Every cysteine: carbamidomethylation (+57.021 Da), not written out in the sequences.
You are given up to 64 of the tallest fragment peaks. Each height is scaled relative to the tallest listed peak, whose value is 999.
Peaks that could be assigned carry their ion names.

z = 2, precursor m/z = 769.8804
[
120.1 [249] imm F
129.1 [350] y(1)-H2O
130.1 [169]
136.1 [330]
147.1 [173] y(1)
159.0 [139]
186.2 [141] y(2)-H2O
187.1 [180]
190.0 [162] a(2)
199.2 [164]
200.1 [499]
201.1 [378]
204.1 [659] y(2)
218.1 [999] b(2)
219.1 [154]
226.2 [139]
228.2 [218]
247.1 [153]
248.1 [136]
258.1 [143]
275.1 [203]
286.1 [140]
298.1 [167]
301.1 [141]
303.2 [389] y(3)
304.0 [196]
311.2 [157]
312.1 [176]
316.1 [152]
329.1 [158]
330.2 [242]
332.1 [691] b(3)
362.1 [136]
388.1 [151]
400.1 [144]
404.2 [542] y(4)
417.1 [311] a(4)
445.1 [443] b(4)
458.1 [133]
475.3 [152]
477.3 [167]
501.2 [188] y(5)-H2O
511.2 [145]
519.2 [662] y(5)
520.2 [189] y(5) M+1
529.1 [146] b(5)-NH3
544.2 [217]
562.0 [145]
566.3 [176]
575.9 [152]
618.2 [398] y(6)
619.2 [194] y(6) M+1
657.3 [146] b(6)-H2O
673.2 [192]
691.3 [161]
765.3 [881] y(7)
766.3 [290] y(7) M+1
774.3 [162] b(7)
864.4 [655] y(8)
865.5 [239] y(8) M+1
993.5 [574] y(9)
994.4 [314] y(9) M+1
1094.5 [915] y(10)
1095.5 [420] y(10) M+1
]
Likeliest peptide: GCNLTEVFVDTVGK
P(correct): 99%
PTMs: only the fixed ones; Formula: C66H107N17O23S; Monoisotopic mass: 1537.7446 Da; Explained intensity: 63%; Bond coverage: 12 of 13

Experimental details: The sample originates from Plasmodium berghei anka. Conditions of this sample: strain: ANKA. Fragment m/z values are accurate only to about 0.5.